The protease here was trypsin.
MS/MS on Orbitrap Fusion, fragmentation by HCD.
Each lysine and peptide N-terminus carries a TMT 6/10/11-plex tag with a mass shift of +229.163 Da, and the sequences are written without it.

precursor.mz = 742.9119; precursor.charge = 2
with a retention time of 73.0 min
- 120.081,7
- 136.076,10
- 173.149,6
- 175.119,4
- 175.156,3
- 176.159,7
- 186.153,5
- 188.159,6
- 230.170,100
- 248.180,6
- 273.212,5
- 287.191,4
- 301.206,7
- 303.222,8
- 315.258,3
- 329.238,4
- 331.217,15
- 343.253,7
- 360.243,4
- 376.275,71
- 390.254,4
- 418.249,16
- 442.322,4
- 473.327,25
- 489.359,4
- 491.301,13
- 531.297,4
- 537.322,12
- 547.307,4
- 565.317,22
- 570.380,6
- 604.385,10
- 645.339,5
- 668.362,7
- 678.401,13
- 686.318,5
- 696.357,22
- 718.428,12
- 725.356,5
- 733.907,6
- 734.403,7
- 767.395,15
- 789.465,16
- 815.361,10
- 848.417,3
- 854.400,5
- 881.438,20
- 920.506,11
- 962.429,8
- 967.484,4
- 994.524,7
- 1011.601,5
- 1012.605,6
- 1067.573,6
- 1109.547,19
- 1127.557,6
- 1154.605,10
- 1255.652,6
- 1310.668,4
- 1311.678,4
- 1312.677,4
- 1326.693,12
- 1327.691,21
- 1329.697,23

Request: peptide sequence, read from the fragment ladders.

The precursor appears at m/z 742.9119 with charge 2+; its neutral mass is 1483.809 Da.

y ladder from the C-terminus, baseline water + proton = 19.018:
y1 376.275: +357.257 = K(+229.16)
y2 491.301: +115.026 = D
y3 604.385: +113.084 = L/I
y4 718.428: +114.043 = N
y5 789.465: +71.037 = A
y6 920.506: +131.041 = M
y7 1067.573: +147.067 = F
y8 1154.605: +87.032 = S
Last y ion to MH+: 330.21 = T with the terminal +229.16

Here is the b series, read from the N-terminus and starting from a proton (1.007):
b1 331.217: +330.210 = T with the terminal +229.16
b2 418.249: +87.032 = S
b3 565.317: +147.068 = F
b4 696.357: +131.040 = M
b5 767.395: +71.038 = A
b6 881.438: +114.043 = N
b7 994.524: +113.086 = L/I
b8 1109.547: +115.023 = D
Last b ion to MH+ minus water: 357.26 = K(+229.16)

The peptide that matches is TSFMANLDK, with a calculated mass of 1483.811 Da. Caveat: nothing in these steps tells L from I.

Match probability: 99%
Peak labels:
230.17: cleaved tag
376.28: y1
565.32: b3
696.36: b4
881.44: b6
1109.55: b8
418.25: b2
789.47: y5
331.22: b1
767.40: b5
491.30: y2
718.43: y4
537.32: a3
920.51: y6
1154.61: y8
604.39: y3
303.22: a1
120.08: immonium F
668.36: a4
734.40: parent-17^2
994.52: b7
1067.57: y7
733.91: parent-18^2
390.25: a2
547.31: b3-18